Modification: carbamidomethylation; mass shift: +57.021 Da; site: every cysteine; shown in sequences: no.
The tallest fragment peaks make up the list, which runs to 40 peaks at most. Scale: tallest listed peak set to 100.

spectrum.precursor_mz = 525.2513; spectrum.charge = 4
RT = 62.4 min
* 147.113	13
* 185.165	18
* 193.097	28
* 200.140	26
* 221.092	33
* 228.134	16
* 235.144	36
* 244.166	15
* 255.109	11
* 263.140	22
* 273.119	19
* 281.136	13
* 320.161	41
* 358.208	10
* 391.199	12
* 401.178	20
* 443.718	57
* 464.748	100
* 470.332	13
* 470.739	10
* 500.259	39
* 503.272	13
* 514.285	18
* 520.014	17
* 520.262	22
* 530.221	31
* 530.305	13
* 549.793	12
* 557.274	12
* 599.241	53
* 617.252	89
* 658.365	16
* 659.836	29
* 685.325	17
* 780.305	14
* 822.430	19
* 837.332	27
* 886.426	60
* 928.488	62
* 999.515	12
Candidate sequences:
1. REDESYGYVLPNHM(ox)MLK, toss-up, 50%
2. REDESYGYVLPNHMM(ox)LK, toss-up, 45%
Organism: Homo sapiens | Precursor neutral mass: 2096.976 Da
Assigned peaks (best match): 147.11: y1, 193.10: internal-YG-CO, 221.09: internal-YG, 235.14: internal-YV-CO, 263.14: internal-YV, 320.16: internal-GYV, 401.18: b3, 443.72: y7^2, 500.26: y8^2, 520.26: y4-H2O, 530.22: b4, 549.79: y9^2, 599.24: b5-H2O, 617.25: b5, 659.84: y11^2, 822.43: y7-CH4SO, 837.33: b7, 886.43: y7, 999.52: y8

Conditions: Sampled organism(s): Homo sapiens. Sample conditions: strain: U2OS; treatment: hydroxyurea; time: 24 h; extract: His10-SUMO-2 conjugate purification (denaturing). The protease here was trypsin. Method used for fragmentation: HCD.